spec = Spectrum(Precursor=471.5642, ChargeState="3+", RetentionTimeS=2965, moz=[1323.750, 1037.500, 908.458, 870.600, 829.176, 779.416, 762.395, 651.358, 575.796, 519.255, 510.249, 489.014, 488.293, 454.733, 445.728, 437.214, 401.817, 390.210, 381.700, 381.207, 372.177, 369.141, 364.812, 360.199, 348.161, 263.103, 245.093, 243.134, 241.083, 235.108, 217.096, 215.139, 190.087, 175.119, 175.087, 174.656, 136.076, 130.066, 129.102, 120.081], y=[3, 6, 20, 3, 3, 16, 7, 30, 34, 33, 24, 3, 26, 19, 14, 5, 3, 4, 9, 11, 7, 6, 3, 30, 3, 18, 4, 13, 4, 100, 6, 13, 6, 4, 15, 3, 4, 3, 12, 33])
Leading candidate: DFLEEQYKGQR 99%
Mods: none
Precursor error: -1.7 ppm
Intensity explained: 84%
Precursor neutral mass: 1411.671 Da
Order not shown by the fragments: D1-F2, G9-Q10
Peak assignments:
* 175.12 = y1
* 360.20 = y3
* 488.29 = y4
* 651.36 = y5
* 779.42 = y6
* 390.21 = y6++
* 908.46 = y7
* 454.73 = y7++
* 1037.50 = y8
* 519.26 = y8++
* 575.80 = y9++
* 263.10 = b2
* 762.40 = y6-NH3
* 381.70 = y6-NH3++
* 445.73 = y7-H2O++
* 510.25 = y8-H2O++
* 245.09 = b2-H2O
* 235.11 = a2
* 215.14 = internal LE-CO
* 243.13 = internal LE
* 372.18 = internal LEE
* 120.08 = F immonium
* 136.08 = Y immonium

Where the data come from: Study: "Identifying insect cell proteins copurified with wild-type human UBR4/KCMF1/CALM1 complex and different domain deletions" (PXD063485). The sample comes from Trichoplusia ni. Sample details: strain: High Five cells; material: purified recombinant human UBR4/KCMF1/CALM1 complex with copurified insect proteins; extract: HisTrap affinity and size-exclusion purification. The digest was prepared with Asp-N. Acquired on Orbitrap Exploris 480 with HCD.